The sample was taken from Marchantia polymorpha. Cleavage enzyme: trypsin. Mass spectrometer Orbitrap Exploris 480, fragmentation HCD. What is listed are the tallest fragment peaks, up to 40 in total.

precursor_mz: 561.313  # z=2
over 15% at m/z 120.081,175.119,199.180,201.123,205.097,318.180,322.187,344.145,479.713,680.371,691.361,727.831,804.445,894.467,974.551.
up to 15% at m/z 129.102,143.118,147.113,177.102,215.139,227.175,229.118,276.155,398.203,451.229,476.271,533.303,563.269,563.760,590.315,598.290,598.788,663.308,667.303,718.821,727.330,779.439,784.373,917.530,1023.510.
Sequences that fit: {"FGLLTNSLEK": "very high"}
Mods: none; Calculated monoisotopic mass: 1120.6128 Da; Neutral mass: 1120.611 Da; Residues whose order the peaks leave open: S7-L8
Annotation:
- 147.113: y_1
- 276.155: y_2
- 476.271: y_4
- 590.315: y_5
- 691.361: y_6
- 804.445: y_7
- 917.530: y_8
- 974.551: y_9
- 205.097: b_2
- 318.180: b_3
- 129.102: y_1-18
- 177.102: a_2
- 199.180: int. LL-28
- 201.123: int. SL
- 215.139: int. LT
- 227.175: int. LL
- 120.081: immonium F